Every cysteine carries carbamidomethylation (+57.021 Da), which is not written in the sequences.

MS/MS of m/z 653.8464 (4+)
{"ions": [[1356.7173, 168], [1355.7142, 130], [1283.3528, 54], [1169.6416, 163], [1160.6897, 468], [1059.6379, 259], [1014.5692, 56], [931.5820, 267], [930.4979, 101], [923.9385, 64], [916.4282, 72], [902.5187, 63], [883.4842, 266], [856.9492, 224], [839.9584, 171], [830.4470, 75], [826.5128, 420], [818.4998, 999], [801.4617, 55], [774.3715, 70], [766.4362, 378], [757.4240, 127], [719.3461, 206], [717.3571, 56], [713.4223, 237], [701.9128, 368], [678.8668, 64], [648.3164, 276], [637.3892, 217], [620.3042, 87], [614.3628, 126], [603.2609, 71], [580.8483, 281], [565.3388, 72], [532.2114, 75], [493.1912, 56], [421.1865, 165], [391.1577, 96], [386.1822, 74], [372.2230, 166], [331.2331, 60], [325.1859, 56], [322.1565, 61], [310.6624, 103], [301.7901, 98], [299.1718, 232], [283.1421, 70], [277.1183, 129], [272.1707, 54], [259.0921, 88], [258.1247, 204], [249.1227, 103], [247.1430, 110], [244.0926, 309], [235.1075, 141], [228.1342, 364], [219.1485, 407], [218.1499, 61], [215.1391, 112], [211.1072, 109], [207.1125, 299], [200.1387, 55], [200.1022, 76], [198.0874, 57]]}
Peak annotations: y2 at 218.1499 | y3 at 331.2331 | y5 at 565.3388 | y7 at 818.4998 | y8 at 931.5820 | y9 at 1059.6379 | y10 at 1160.6897 | y10^2 at 580.8483 | y11^2 at 637.3892 | y12^2 at 701.9128 | y13^2 at 766.4362 | y14^2 at 839.9584 | y15^2 at 883.4842 | b2 at 228.1342 | b3 at 299.1718 | b5 at 648.3164 | b6 at 719.3461 | y13-H2O^2 at 757.4240 | b2-NH3 at 211.1072 | b8-H2O at 916.4282 | a2 at 200.1387 | int(QA) at 200.1022 | int(YA-CO) at 207.1125 | int(IT) at 215.1391 | int(YA) at 235.1075 | int(FE-CO) at 249.1227 | int(AW) at 258.1247 | int(EE) at 259.0921 | int(FE) at 277.1183 | int(QAW) at 386.1822 | int(AWY) at 421.1865 | int(SFEE) at 493.1912
Top candidate: VQAWYAQSFEEITQLPRPHLAK
P(correct): 99%
Modified residues: none
Calculated mass: 2611.3547 Da
Intensity explained: 63%
Organism: Sordaria macrospora
Stretches of unproven order: V1-Q2, W4-Y5, P16-R17, P18-H19, A21-K22

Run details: The biological source of the sample is Sordaria macrospora. The protein sample was treated with trypsin for digestion.